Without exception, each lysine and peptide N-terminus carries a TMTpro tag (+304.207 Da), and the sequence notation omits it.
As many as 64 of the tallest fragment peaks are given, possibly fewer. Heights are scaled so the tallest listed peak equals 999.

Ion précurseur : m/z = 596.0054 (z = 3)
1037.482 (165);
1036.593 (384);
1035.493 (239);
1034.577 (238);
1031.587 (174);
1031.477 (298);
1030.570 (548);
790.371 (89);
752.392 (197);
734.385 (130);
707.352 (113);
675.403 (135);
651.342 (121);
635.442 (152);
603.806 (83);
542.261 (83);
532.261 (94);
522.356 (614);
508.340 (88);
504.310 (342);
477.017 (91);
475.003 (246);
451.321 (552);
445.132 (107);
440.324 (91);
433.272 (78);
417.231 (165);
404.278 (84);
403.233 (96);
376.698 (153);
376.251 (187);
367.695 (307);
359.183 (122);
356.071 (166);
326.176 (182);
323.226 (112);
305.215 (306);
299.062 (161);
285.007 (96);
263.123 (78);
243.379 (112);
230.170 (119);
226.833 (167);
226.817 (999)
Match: AQM[Oxidation]TVNDALAK (99%)
Elemental formula: C64[13C]14H134N16[15N]4O24S; Precursor error: -0.4 ppm; Bonds covered: 7 of 10; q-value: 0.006; Source protein: YicC family protein (Bd1567, Q6MMQ8); Species: Bdellovibrio bacteriovorus; Observed mass: 1784.994 Da
Matched peaks:
1037.482 (165) [?];
1036.593 (384) [?];
1035.493 (239) [?];
1034.577 (238) [?];
1031.587 (174) [?];
1031.477 (298) [?];
1030.570 (548) [?];
790.371 (89) [?];
752.392 (197) [b4];
734.385 (130) [b4-H2O];
707.352 (113) [?];
675.403 (135) [?];
651.342 (121) [b3];
635.442 (152) [y3];
603.806 (83) [?];
542.261 (83) [?];
532.261 (94) [?];
522.356 (614) [y2];
508.340 (88) [?];
504.310 (342) [b2];
477.017 (91) [?];
475.003 (246) [?];
451.321 (552) [y1];
445.132 (107) [?];
440.324 (91) [?];
433.272 (78) [?];
417.231 (165) [?];
404.278 (84) [?];
403.233 (96) [?];
376.698 (153) [?];
376.251 (187) [b1];
367.695 (307) [?];
359.183 (122) [?];
356.071 (166) [?];
326.176 (182) [?];
323.226 (112) [?];
305.215 (306) [intact tag];
299.062 (161) [?];
285.007 (96) [?];
263.123 (78) [?];
243.379 (112) [?];
230.170 (119) [?];
226.833 (167) [?];
226.817 (999) [?]

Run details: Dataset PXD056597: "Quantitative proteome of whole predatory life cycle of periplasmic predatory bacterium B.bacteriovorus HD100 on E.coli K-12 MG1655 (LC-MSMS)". Source species: Bdellovibrio bacteriovorus HD100. Conditions of this sample: strain: HD100 and K-12 MG1655; material: cell pellet; genotype: wild type; medium: Ca/HEPES buffer. Digestion: trypsin. The mass spectrometer used for acquisition was Orbitrap Fusion Lumos.